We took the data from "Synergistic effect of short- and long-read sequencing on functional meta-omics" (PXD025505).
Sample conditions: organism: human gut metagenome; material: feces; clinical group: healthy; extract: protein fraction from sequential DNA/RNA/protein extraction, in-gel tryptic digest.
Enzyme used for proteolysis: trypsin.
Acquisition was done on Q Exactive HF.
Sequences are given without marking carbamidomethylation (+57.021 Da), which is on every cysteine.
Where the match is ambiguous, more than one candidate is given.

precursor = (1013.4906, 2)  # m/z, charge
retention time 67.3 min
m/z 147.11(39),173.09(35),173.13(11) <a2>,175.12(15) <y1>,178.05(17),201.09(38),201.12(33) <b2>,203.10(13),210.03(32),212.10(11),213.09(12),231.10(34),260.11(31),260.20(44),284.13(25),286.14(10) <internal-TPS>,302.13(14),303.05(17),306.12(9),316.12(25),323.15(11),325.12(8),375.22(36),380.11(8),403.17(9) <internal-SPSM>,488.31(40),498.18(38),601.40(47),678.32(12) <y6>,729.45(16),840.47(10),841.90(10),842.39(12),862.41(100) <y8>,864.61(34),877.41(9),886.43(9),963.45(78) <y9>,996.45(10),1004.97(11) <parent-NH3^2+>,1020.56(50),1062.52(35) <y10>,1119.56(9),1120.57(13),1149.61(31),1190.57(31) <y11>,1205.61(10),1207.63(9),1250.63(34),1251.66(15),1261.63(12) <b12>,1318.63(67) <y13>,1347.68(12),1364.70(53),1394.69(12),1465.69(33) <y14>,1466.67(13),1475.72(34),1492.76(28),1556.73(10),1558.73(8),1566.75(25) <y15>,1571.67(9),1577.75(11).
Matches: {"SIMQTFGAQVTPSPSMSTR": "very high"}
PTMs: none
Share of listed intensity explained: 31%
Cleavages seen: 11 of 18
Measured neutral mass: 2024.967 Da
Order taken from the database: S1-I2, M3-Q4, G7-A8, P14-T18